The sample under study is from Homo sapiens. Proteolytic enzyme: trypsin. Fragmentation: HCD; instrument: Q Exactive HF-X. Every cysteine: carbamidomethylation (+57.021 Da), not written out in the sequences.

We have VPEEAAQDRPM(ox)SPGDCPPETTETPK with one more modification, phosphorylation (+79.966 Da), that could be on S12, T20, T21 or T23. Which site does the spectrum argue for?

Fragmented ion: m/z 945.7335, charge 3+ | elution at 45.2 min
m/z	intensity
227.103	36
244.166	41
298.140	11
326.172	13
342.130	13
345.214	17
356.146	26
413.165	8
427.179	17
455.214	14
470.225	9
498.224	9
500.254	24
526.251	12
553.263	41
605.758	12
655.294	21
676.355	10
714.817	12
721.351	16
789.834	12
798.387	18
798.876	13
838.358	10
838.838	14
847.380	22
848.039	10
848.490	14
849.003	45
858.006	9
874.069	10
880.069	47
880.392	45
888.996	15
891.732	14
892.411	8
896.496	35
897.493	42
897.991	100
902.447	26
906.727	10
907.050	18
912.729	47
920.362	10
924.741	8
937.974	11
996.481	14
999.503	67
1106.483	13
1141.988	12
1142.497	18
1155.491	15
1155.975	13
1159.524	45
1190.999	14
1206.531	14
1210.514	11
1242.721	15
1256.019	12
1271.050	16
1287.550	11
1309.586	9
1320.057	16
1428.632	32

The peptide is VPEEAAQDRPM(ox)S(ph)PGDCPPETTETPK, with the modification on S12. Ion evidence (y9 at 999.503, y10 at 1159.524 and y13 at 1428.632) fits S12, not T20. Supporting ion data: y9 at 999.503, y10 at 1159.524 and y13 at 1428.632. Fit: S12, not T21. Compatible with y9 at 999.503, y10 at 1159.524 and y13 at 1428.632: S12. Not compatible: T23.

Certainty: 99%
Peak annotations: 244.166 -> y2 | 345.214 -> y3 | 676.355 -> y6 | 902.447 -> y8 | 999.503 -> y9 | 500.254 -> y9++ | 1159.524 -> y10 | 1428.632 -> y13 | 714.817 -> y13++ | 920.362 -> y16++ | 1155.491 -> y20++ | 1190.999 -> y21++ | 326.172 -> b3 | 455.214 -> b4 | 526.251 -> b5 | 996.481 -> b9 | 838.838 -> b15++ | 1142.497 -> y10-NH3 | 1106.483 -> y20-H3PO4++ | 1206.531 -> y22-H3PO4++ | 1271.050 -> y23-H3PO4++ | 1309.586 -> b12-H3PO4 | 655.294 -> b12-H3PO4++ | 356.146 -> int(PEE) | 498.224 -> int(PEEAA)